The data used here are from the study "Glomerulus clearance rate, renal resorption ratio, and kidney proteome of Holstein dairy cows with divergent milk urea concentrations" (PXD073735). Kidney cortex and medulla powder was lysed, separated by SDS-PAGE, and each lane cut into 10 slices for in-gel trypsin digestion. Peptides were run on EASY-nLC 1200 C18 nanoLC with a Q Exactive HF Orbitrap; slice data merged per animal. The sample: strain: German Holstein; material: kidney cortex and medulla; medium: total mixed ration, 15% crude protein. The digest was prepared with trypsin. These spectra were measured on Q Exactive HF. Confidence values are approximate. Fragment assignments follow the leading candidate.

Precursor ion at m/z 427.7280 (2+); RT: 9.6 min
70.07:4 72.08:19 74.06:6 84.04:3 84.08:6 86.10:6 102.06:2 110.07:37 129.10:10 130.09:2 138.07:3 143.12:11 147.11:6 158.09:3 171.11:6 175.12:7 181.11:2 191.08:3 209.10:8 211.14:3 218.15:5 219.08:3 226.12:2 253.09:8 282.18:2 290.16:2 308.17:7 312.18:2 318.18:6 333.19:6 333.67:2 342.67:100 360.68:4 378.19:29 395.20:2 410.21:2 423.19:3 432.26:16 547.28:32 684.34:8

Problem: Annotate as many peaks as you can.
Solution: imm V (72.08), imm H (110.07), a2 (143.12), y1-17 (158.09), b2 (171.11), y1 (175.12), internal-AH-28 (181.11), internal-AH (209.10), internal-HD (253.09), b3-18 (290.16), b3 (308.17), y3 (333.19), y6-18(2+) (333.67), y6(2+) (342.67), y7(2+) (378.19), b4 (423.19), y4 (432.26), y5 (547.28), y6 (684.34)

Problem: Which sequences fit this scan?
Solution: VAHDVSAR (confident)

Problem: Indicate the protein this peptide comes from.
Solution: Oxaloacetate tautomerase FAHD2B, mitochondrial (FAHD2B, Q2KIB0), residues 187 to 194 (shared; other genes: 1).

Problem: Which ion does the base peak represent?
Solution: m/z 342.67 is y6(2+): the last 6 residues (HDVSAR), charge 2+.

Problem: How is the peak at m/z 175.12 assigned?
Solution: The identity of the m/z 175.12 peak is y1: the last residue (R), charge 1+.